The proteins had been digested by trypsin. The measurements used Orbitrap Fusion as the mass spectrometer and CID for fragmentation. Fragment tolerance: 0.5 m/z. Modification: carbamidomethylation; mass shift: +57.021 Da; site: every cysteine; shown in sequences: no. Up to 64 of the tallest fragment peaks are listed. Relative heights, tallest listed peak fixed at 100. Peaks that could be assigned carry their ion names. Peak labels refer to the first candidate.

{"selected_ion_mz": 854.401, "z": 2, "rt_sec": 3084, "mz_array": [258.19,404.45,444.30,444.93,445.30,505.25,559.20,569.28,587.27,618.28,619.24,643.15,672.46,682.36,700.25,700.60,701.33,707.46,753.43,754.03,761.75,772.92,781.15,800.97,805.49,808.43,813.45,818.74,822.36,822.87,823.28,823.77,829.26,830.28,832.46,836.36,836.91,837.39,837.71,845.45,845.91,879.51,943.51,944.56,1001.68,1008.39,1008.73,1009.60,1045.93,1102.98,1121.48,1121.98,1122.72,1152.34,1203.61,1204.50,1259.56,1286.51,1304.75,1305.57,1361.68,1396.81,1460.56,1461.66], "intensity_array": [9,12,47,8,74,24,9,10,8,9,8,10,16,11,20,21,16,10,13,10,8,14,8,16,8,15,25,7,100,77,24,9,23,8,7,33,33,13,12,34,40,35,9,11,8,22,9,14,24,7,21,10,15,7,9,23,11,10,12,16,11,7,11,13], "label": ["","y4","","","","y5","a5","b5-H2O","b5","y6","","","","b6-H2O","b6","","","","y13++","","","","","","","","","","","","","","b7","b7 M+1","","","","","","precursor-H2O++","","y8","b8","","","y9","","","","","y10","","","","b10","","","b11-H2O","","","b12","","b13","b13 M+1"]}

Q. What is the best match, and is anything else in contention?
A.
1) TTCSHIENM(ox)ITGVTK, probability 0.99

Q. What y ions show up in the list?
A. y4, y5, y6, y8, y9, y10 and y13.

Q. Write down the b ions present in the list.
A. b5, b6, b7, b8, b10, b12 and b13.